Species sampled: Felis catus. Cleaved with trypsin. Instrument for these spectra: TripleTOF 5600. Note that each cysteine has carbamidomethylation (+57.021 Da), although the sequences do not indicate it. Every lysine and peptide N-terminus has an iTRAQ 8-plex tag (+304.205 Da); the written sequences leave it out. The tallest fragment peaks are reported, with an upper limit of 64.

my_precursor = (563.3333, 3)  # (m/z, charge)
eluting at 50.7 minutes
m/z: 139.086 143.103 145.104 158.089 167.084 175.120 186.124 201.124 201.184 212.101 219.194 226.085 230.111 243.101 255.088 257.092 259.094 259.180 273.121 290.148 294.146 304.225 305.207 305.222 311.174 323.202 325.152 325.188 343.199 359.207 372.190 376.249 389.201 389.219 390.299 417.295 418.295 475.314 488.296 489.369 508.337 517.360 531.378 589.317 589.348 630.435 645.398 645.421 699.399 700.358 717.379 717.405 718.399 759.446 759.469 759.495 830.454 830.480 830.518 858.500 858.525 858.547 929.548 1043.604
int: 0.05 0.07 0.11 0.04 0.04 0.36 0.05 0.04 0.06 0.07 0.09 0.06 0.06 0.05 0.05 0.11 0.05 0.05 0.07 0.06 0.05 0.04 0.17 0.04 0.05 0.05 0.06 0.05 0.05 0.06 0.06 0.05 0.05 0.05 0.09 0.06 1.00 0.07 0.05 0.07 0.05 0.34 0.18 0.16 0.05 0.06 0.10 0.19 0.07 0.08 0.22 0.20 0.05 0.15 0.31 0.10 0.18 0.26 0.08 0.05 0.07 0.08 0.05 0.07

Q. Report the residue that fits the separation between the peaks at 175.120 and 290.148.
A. The step is 115.028; aspartate (D) has residue mass 115.027 and matches it.

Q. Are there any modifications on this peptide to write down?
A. No, none.

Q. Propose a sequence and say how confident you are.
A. LVQNVIQTVVDR (firm)

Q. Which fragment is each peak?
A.
175.120,y(1)
290.148,y(2)
389.219,y(3)
717.379,y(6)
830.480,y(7)
929.548,y(8)
1043.604,y(9)
418.295,b(1)
517.360,b(2)
645.421,b(3)
759.469,b(4)
858.525,b(5)
273.121,y(2)-NH3
372.190,y(3)-NH3
700.358,y(6)-NH3
390.299,a(1)
489.369,a(2)
201.124,TV internal
325.188,IQT-H2O internal
343.199,IQT internal

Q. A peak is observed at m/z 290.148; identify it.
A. That peak, m/z 290.148, is y(2): the last 2 residues (DR), charge 1+.

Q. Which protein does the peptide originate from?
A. A kinase-anchoring proteins AKAP-5 and AKAP-12 calmodulin (CaM)-binding domain-containing protein (AKAP12, A0ABI7Y1Y1), residues 1447 to 1458.

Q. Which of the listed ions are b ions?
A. b1, b2, b3, b4 and b5.

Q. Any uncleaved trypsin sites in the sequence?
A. Zero missed sites.